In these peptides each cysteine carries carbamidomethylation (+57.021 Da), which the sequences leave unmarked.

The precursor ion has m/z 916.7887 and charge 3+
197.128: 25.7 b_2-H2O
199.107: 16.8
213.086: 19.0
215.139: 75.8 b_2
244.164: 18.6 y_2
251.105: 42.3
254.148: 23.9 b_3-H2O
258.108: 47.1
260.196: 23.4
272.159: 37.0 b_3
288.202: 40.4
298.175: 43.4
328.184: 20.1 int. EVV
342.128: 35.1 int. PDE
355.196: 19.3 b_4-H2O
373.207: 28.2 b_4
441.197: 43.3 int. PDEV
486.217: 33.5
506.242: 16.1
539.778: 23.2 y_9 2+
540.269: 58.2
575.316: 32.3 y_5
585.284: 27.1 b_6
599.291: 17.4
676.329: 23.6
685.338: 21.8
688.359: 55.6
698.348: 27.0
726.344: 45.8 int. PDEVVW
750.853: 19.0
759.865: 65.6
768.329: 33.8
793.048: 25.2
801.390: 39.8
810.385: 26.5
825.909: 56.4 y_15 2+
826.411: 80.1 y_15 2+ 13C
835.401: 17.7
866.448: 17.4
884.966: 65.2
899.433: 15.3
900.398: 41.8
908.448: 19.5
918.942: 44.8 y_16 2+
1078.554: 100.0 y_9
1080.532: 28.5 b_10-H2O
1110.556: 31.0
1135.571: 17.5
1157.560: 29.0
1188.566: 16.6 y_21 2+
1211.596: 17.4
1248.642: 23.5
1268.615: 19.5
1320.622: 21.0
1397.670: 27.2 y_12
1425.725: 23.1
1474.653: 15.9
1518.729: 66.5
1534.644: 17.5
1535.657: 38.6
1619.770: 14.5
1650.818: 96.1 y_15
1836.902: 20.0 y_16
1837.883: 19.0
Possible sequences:
  TLGTPDEVVWPGVTSMPDYKPSFPK [very likely, 90%]
Modifications: none | Elemental formula: C127H190N28O38S | Explained intensity: 43% | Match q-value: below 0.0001

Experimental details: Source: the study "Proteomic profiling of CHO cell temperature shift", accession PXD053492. Biological source: Cricetulus griseus. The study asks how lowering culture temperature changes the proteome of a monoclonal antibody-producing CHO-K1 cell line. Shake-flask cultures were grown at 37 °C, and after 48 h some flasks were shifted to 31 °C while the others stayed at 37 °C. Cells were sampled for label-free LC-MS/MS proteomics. Experimental condition: strain: CHO-K1 (monoclonal antibody producing); material: cells; medium: SFM-II; treatment: temperature shift to 31 °C. Proteolysis was carried out with trypsin. Acquired on Orbitrap Eclipse with HCD.